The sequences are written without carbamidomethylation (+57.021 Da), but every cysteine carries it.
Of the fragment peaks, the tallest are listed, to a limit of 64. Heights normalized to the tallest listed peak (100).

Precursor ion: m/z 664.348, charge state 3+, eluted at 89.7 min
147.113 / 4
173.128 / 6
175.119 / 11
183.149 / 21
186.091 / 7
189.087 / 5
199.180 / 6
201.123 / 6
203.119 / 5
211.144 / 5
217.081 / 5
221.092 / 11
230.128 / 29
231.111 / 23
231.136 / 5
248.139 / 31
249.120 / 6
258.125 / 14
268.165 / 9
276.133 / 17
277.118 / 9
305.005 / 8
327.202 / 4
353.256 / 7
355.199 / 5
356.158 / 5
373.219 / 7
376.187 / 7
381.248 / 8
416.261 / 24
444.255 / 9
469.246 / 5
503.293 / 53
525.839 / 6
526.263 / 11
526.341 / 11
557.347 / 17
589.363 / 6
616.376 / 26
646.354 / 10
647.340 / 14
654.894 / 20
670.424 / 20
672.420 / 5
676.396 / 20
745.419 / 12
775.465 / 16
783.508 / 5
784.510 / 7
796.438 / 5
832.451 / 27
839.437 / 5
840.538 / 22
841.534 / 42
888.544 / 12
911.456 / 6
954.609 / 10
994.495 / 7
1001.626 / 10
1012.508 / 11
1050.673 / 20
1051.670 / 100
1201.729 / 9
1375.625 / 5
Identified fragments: none
Candidates: unknown
Measured neutral mass: 1990.022 Da

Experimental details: Protein cleavage by trypsin. Instrument: Q Exactive HF-X; fragmentation: HCD.